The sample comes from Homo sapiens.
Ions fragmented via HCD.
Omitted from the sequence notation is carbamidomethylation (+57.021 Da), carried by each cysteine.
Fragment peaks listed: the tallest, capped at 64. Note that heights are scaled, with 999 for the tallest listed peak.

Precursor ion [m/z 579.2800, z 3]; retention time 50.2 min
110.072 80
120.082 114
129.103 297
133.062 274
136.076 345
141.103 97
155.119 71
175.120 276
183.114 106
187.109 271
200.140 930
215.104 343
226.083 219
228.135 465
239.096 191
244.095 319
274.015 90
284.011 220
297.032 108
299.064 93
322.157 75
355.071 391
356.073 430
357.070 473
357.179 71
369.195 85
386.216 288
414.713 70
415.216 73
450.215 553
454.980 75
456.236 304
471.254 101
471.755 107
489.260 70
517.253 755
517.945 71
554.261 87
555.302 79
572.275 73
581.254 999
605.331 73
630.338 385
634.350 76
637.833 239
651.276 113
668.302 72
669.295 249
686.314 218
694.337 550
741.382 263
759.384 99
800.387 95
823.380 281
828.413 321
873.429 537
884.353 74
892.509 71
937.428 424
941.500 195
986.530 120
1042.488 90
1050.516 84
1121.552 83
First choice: NIGDQSAINELMQM[+15.9949]R
Probability correct: 0.99
Not ruled out: -
Calculated mass: 1734.8029 Da | Error: +8.8 ppm | Organism: Homo sapiens | Neutral mass: 1734.818 Da
Labelled peaks: 175.120 [y1], 200.140 [a2], 228.135 [b2], 244.095 [int(DQ)], 322.157 [y2], 357.179 [int(INE)], 386.216 [y3-CH4SO], 450.215 [y3], 517.253 [y8-NH3^2+], 581.254 [y4], 630.338 [y5-CH4SO], 668.302 [b7-H2O], 669.295 [b7-NH3], 686.314 [b7], 694.337 [y5], 759.384 [y6-CH4SO], 823.380 [y6], 873.429 [y7-CH4SO], 937.428 [y7], 1042.488 [b10], 1050.516 [y8], 1121.552 [y9]